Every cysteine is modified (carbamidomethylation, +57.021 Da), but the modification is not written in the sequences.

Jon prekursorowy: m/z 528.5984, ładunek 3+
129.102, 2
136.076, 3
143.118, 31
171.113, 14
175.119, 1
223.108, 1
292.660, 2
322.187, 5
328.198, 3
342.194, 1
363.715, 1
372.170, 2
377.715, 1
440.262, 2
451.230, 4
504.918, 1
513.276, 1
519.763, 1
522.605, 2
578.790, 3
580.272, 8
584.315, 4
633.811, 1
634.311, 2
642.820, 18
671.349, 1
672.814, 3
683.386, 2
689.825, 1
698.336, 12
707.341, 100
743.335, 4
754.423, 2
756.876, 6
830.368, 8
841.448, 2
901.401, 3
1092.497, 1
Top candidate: AVEQRVASYEEFR [confident]
Modified residues: none
Chemical formula: C69H106N20O23
Monoisotopic mass: 1582.7740 Da
Share of listed intensity explained: 93%
Residues whose order the peaks leave open: none
Ion assignments: y1 = 175.12 | y2 = 322.19 | y3 = 451.23 | y4 = 580.27 | y5 = 743.34 | y5^2 = 372.17 | y6 = 830.37 | y7 = 901.40 | y9^2 = 578.79 | y10^2 = 642.82 | y11^2 = 707.34 | y12^2 = 756.88 | y12^3 = 504.92 | b2 = 171.11 | b5 = 584.32 | b5^2 = 292.66 | b6 = 683.39 | b6^2 = 342.19 | b7 = 754.42 | b7^2 = 377.72 | b8 = 841.45 | y10-18^2 = 633.81 | y10-17^2 = 634.31 | y11-18^2 = 698.34 | a2 = 143.12 | int. VEQR = 513.28 | immonium Y = 136.08

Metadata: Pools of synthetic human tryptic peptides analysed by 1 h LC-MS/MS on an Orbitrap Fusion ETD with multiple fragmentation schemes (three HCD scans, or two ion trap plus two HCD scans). Frag. method: HCD. Sample: chemically synthesised peptides.